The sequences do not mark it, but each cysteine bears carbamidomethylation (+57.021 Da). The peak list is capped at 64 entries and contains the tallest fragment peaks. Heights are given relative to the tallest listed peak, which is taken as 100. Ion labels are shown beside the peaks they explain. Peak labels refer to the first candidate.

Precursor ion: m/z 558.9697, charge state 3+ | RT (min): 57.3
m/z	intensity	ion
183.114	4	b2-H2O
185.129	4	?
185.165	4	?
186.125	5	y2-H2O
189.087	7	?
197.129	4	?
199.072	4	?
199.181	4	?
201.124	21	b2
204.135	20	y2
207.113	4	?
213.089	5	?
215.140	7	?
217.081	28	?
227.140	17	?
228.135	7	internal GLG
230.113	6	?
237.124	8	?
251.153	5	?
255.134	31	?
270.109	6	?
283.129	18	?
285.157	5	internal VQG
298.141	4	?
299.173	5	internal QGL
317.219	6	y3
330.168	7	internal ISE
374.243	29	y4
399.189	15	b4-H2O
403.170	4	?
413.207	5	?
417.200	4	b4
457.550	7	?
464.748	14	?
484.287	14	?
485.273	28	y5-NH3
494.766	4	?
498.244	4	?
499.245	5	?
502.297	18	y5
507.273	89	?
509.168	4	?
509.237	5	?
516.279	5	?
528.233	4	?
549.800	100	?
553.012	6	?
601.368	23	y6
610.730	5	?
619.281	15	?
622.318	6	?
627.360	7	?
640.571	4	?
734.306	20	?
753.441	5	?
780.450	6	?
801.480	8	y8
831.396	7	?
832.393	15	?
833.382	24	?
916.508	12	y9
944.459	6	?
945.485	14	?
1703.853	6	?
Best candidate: SISEITQDSLVQGLGK, 99%
Mods: none | Calculated mass: 1673.8836 Da | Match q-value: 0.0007 | Order taken from the database: S1-I2, S3-E4, I5-Q7, S9-L10, G15-K16

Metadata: The digestion used trypsin. Acquired on Q Exactive with HCD.